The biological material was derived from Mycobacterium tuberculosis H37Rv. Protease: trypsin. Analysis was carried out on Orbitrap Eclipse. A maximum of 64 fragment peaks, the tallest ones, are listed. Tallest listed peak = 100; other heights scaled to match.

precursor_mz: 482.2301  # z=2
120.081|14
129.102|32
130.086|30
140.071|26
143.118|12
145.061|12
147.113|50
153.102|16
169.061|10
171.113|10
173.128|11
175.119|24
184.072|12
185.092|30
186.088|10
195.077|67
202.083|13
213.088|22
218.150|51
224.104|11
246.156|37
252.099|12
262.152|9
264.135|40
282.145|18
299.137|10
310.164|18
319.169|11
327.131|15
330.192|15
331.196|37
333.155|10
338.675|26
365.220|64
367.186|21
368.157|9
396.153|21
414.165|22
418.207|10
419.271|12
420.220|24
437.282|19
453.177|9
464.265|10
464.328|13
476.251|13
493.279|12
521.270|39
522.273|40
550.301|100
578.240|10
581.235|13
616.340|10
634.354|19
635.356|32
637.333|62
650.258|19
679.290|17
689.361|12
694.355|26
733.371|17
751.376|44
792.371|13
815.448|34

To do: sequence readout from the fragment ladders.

The 2+ precursor ion, m/z 482.2301, has neutral mass 962.446 Da.

From the C-terminus, the y series, with water plus one proton (19.018) as its origin:
y1 147.113: +128.095 = K
y2 218.150: +71.037 = A
y3 365.220: +147.070 = F
y4 493.279: +128.059 = Q
y5 550.301: +57.022 = G
y6 637.333: +87.032 = S
y7 694.355: +57.022 = G
y8 751.376: +57.021 = G
Delta mass, final y ion to intact peptide (MH+): 212.08 = a gap, perhaps D + P

Here is the b series, read from the N-terminus and starting from a proton (1.007):
b2 213.088: +212.081 = a gap, perhaps D + P
b 327.131: +114.043 = possibly N, or G + G
b 414.165: +87.034 = S

Combined: {212.081}GGSGQFAK. These steps give only the mass of each gap.

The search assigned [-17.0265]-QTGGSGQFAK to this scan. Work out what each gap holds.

- [-17.0265]-QT: calculated 212.080, observed 212.081
Its calculated mass is 962.446 Da, and the precursor gives 962.446.

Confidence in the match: near certain, 99%
Fragment matches: y5 at 550.301; b2-H2O at 195.077; y3 at 365.220; y6 at 637.333; y2 at 218.150; y1 at 147.113; y8 at 751.376; y1-H2O at 129.102; y1-NH3 at 130.086; a2 at 185.092; y7-H2O 2+ at 338.675; y7 at 694.355; b2 at 213.088; b5 at 414.165; y8-H2O 2+ at 367.186; b5-H2O at 396.153; y6-H2O 2+ at 310.164; y8-H2O at 733.371; b4 at 327.131; imm. F at 120.081; internal GGS at 202.083; y4-NH3 at 476.251; b7-H2O at 581.235; internal GGS-H2O at 184.072; y4 at 493.279; internal GS at 145.061; b3-H2O at 252.099; y6 2+ at 319.169; y9-NH3 2+ at 418.207; a4 at 299.137; internal GQ at 186.088; internal GQF at 333.155; b6-H2O at 453.177